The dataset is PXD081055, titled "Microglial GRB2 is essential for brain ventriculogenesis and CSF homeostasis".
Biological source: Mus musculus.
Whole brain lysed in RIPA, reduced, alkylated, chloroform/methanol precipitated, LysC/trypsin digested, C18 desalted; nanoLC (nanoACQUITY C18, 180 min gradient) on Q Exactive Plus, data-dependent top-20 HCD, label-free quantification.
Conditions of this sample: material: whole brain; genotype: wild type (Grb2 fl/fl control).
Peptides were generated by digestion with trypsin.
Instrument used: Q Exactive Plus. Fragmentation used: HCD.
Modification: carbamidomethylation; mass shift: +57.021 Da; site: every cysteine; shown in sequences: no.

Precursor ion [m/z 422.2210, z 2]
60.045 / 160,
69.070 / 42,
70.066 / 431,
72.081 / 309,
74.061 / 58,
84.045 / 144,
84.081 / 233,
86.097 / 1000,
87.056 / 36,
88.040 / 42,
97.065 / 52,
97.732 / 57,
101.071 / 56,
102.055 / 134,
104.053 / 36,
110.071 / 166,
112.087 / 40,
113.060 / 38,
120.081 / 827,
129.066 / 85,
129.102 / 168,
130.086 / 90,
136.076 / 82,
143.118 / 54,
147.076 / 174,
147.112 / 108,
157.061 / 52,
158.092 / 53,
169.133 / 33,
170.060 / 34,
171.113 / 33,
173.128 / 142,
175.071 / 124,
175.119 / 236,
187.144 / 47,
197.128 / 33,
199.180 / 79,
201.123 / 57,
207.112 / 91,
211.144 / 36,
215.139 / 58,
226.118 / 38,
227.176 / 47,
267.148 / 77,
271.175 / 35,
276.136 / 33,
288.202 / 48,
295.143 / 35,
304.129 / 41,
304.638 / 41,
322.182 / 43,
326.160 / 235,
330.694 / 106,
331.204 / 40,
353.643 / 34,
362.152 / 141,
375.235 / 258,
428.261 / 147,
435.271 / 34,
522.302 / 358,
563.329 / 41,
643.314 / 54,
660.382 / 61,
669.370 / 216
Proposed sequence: SSFFSLR
Probability: 99%
Competing matches: -
Modifications: none; Elemental formula: C39H58N10O11; Calculated mass: 842.4287 Da; Matched intensity: 50%; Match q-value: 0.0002; Protein: Diacylglycerol kinase gamma (Dgkg, Q91WG7); Protein's organism: Mus musculus; Measured neutral mass: 842.427 Da; Order not shown by the fragments: none
Fragment ions:
* 175.119 = y1
* 288.202 = y2
* 375.235 = y3
* 522.302 = y4
* 669.370 = y5
* 175.071 = b2
* 158.092 = y1-NH3
* 271.175 = y2-NH3
* 157.061 = b2-H2O
* 304.129 = b3-H2O
* 60.045 = a1
* 147.076 = a2
* 173.128 = int. SL-CO
* 201.123 = int. SL
* 267.148 = int. FF-CO
* 295.143 = int. FF
* 86.097 = L/I immonium
* 112.087 = R-NH3 immonium
* 120.081 = F immonium